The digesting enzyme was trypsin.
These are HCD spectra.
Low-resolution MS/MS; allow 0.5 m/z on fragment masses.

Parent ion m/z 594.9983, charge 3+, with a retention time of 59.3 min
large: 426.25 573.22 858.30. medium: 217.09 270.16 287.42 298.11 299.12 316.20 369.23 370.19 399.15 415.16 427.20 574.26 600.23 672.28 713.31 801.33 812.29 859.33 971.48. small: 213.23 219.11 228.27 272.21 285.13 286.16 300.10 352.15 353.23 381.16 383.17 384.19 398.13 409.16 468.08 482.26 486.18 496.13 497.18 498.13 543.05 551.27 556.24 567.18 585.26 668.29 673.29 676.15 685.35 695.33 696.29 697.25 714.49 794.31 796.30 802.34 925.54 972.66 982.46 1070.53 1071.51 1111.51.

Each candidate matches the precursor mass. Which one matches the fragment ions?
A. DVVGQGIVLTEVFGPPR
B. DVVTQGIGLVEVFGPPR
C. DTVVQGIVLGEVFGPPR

C, namely DTVVQGIVLGEVFGPPR. Matched b and y fragment ions: 11 for A, 16 for B and 23 for C.

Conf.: secure, 99%
Peaks accounted for: 217.09 b2; 272.21 y2 or b5²⁺; 298.11 b3-H2O; 316.20 b3; 352.15 y3-NH3; 369.23 y3; 370.19 y3 13C; 409.16 y4-NH3; 415.16 b4; 426.25 y4; 427.20 y4 13C; 486.18 y9²⁺; 573.22 y5; 574.26 y5 13C; 600.23 b6; 672.28 y6; 673.29 y6 13C; 695.33 b7-H2O; 713.31 b7; 714.49 b7 13C; 801.33 y7; 802.34 y7 13C; 812.29 b8; 858.30 y8; 859.33 y8 13C; 925.54 b9; 971.48 y9; 972.66 y9 13C; 982.46 b10; 1070.53 y10; 1071.51 y10 13C; 1111.51 b11